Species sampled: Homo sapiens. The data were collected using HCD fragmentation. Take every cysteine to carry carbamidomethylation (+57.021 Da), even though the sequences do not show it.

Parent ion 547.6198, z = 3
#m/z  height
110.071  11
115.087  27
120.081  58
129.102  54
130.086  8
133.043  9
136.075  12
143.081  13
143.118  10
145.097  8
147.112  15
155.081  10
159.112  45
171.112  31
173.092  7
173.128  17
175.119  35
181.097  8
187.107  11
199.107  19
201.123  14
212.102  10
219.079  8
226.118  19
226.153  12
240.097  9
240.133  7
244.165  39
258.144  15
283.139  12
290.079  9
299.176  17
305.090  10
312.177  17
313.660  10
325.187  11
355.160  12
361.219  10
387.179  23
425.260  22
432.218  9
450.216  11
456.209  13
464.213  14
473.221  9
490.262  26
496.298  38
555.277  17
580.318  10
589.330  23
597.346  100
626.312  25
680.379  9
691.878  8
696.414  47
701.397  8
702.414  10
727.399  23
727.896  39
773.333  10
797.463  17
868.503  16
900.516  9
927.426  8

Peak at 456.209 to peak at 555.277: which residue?
It works out to 99.068, which fits valine (V) (residue mass 99.068).

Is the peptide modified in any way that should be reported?
Yep: oxidation on M7.

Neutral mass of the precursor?
1639.838 Da [(m/z − 1.00728) × 3].

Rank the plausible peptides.
TPEQVAM(+15.99)ATVTALHR [probable]

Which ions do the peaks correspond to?
y1 175.119
y2 312.177
y3 425.260
y4 496.298
y5 597.346
y5++ 299.176
y6 696.414
y7 797.463
y8 868.503
b2 199.107
b4 456.209
b5 555.277
b6 626.312
y5-NH3 580.318
b2-H2O 181.097
b9-H2O 927.426
a2 171.112
internal-PEQ 355.160
immonium H 110.071

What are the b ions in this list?
b2, b4, b5 and b6.

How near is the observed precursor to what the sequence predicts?
Taking 547.6190 as the calculated m/z, the error equals +1.4 ppm.